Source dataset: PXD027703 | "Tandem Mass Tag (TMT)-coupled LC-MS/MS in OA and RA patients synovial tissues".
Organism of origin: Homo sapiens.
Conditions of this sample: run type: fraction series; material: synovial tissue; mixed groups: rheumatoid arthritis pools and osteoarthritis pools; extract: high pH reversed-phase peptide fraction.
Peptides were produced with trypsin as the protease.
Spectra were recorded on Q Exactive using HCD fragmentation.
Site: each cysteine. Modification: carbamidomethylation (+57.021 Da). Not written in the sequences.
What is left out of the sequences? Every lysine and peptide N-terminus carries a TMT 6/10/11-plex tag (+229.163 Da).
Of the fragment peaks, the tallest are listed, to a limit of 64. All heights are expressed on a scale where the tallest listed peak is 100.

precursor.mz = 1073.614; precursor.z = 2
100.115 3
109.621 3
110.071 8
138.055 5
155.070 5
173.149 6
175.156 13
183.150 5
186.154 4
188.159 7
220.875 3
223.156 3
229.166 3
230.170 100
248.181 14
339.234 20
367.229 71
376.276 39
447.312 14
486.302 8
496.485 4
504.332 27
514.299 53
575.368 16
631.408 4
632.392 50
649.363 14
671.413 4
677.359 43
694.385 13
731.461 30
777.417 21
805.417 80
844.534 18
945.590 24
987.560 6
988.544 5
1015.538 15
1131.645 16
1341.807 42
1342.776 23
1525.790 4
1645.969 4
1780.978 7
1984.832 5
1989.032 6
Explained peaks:
376.276: y1
447.312: y2
504.332: y3
575.368: y4
632.392: y5
731.461: y6
844.534: y7
945.590: y8
1341.807: y11
671.413: y11^2
367.229: b1
514.299: b2
677.359: b3
805.417: b4
777.417: b11-18^2
339.234: a1
486.302: a2
649.363: a3
110.071: imm. H
230.170: whole tag
Peptide call: HFYQPIWTLVGAGAK
Probability correct: 99%
PTMs: only the fixed ones; Formula: C98[13C]8H158N22[15N]2O23; Explained intensity: 78%; Bonds covered: 12 of 14; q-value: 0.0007; Observed mass: 2145.213 Da; Order not shown by the fragments: P5-W7